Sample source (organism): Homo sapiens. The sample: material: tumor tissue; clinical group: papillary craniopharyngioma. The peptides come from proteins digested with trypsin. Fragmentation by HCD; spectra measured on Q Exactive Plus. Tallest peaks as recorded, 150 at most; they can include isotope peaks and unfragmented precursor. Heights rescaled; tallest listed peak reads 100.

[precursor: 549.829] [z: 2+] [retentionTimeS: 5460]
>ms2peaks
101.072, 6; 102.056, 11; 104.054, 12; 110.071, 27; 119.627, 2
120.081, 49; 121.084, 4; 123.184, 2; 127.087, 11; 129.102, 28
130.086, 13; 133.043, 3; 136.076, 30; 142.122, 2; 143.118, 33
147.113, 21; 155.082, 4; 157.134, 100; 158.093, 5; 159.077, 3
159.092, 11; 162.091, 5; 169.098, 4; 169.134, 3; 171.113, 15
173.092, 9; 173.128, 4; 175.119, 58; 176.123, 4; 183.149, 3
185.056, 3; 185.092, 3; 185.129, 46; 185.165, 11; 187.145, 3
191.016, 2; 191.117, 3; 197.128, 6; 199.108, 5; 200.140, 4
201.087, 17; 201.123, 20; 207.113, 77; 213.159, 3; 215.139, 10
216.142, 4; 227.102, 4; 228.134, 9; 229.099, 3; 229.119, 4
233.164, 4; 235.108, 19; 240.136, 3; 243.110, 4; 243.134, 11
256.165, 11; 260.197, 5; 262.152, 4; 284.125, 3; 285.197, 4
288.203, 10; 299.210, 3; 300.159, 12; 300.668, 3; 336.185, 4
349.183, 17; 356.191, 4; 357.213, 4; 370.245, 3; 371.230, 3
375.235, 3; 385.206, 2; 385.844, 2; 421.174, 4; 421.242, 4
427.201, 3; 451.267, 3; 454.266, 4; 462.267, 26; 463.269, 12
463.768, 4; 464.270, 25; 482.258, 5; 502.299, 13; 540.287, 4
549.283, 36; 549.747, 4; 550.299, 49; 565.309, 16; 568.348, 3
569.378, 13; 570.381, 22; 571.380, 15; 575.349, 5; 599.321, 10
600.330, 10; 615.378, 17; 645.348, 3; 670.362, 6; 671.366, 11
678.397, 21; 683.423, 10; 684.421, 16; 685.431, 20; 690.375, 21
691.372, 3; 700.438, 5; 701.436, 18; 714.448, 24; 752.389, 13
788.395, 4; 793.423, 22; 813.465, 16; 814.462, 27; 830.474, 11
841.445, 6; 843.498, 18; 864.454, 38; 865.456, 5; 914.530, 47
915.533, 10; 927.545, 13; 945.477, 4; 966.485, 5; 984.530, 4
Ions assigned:
147.113: y1 +K
260.197: y2 +L
502.299: y4 +NQ
615.378: y5 +L
714.448: y6 +V
843.498: y7 +E
914.530: y8 +A
185.129: b2 +AI
256.165: b3 +A
385.206: b4 +E
129.102: y1-H2O
130.086: y1-NH3
370.245: y3-H2O
371.230: y3-NH3
157.134: a2
357.213: a4
356.191: internal LNQ
101.072: Imm-Q
102.056: Imm-E
915.533: y8 13C
Rank 1: AIAEVLNQLK
Confidence: 99%
PTMs: none | Chemical formula: C49H87N13O15 | Monoisotopic mass: 1097.6445 Da | Explained intensity: 25% | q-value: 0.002 | From protein: Desmoplakin (DSP, P15924) | Residues: 718-727 | Species: Homo sapiens | Measured neutral mass: 1097.643 Da | Cleavage: one end was not made by the enzyme | Order taken from the database: A1-I2, N7-Q8